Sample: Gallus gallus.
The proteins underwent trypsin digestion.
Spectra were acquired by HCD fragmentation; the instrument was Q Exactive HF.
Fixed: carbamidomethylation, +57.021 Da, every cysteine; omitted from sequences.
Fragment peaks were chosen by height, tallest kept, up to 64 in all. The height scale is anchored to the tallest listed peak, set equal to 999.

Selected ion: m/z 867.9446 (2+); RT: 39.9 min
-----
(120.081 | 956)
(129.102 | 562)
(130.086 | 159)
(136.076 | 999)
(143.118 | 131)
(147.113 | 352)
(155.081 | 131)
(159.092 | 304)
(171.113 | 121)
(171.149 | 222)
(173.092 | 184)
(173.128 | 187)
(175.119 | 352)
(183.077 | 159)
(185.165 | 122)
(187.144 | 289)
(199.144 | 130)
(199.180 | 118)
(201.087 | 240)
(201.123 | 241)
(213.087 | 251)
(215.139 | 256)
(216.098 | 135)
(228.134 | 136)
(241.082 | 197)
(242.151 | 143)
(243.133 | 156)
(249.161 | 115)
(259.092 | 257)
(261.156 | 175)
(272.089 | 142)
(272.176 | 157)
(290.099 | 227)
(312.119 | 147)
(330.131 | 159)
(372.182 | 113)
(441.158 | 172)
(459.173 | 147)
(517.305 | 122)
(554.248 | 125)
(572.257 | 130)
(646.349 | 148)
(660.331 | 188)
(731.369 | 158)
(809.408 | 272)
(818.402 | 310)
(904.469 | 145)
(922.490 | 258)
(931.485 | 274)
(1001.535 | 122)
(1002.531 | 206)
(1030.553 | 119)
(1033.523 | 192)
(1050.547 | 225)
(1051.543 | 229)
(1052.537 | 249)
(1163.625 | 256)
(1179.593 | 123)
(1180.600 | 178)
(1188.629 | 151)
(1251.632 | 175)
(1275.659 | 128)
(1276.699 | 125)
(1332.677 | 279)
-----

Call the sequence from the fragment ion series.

The precursor appears at m/z 867.9446 with charge 2+; its neutral mass is 1733.875 Da.

y ladder from the C-terminus, baseline water + proton = 19.018:
y1 147.113: +128.095 = K
y 517.305: +370.192 = a stretch that the mass alone does not identify
y 646.349: +129.044 = E
y 809.408: +163.059 = Y
y 922.490: +113.082 = L/I
y 1050.547: +128.057 = Q
y 1163.625: +113.078 = L/I
y 1276.699: +113.074 = L/I
What remains between the final y ion and the whole peptide (MH+)? 458.18 = a stretch that the mass alone does not identify

From the N-terminus, the b series, with one proton (1.007) as its origin:
b2 201.087: +200.080 = tentatively A + E, order unknown
b3 330.131: +129.044 = E
b4 459.173: +129.042 = E
b5 572.257: +113.084 = L/I

What the steps support is [200.080]EELLQLYE[370.192]K; they leave the rest open. L stands for leucine or isoleucine, which have the same mass.

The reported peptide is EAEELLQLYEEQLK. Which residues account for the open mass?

The gap of 200.080 is EA, calculated 200.080.
The gap of 370.192 is EQL, calculated 370.185.
The whole peptide comes to 1733.872 Da, against 1733.875 measured.

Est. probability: 99%
Ions assigned:
147.113	y(1)
517.305	y(4)
646.349	y(5)
809.408	y(6)
922.490	y(7)
1050.547	y(8)
1163.625	y(9)
1276.699	y(10)
201.087	b(2)
330.131	b(3)
459.173	b(4)
572.257	b(5)
129.102	y(1)-H2O
130.086	y(1)-NH3
904.469	y(7)-H2O
1033.523	y(8)-NH3
183.077	b(2)-H2O
312.119	b(3)-H2O
441.158	b(4)-H2O
554.248	b(5)-H2O
173.092	a(2)
136.076	immonium Y
1051.543	y(8) M+1
1052.537	y(8) M+2